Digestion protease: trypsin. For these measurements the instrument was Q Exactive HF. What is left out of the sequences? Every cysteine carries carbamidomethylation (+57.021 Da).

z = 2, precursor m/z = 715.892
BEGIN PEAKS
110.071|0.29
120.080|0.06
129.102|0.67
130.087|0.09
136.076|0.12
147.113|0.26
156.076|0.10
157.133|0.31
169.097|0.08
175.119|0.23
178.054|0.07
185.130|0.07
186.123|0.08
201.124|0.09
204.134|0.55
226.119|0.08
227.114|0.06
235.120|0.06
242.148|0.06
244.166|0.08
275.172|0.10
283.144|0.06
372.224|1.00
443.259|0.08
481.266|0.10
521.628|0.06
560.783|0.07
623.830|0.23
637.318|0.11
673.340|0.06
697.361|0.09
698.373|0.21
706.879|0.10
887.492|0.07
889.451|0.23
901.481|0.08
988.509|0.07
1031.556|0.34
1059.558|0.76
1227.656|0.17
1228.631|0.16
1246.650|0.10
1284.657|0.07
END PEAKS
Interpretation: AIGIDRFGASAPAGK
Probability: 0.99
Mods: none; Molecular formula: C63H103N19O19; Calculated mass: 1429.7678 Da; Bonds covered: 9 of 14
Explained peaks: 147.113 -> y1 +K, 204.134 -> y2 +G, 275.172 -> y3 +A, 372.224 -> y4 +P, 443.259 -> y5 +A, 481.266 -> y10^2+, 1246.650 -> y13 +GID, 623.830 -> y13^2+, 185.130 -> b2 +AI, 242.148 -> b3 +G, 901.481 -> b9, 988.509 -> b10 +S, 1059.558 -> b11 +A, 1227.656 -> b13 +PA, 1284.657 -> b14 +G, 129.102 -> y1-H2O, 130.087 -> y1-NH3, 186.123 -> y2-H2O, 1228.631 -> y13-H2O, 157.133 -> a2, 1031.556 -> a11, 706.879 -> precursor-H2O^2+, 169.097 -> AP internal, 226.119 -> PAG internal, 120.080 -> immonium F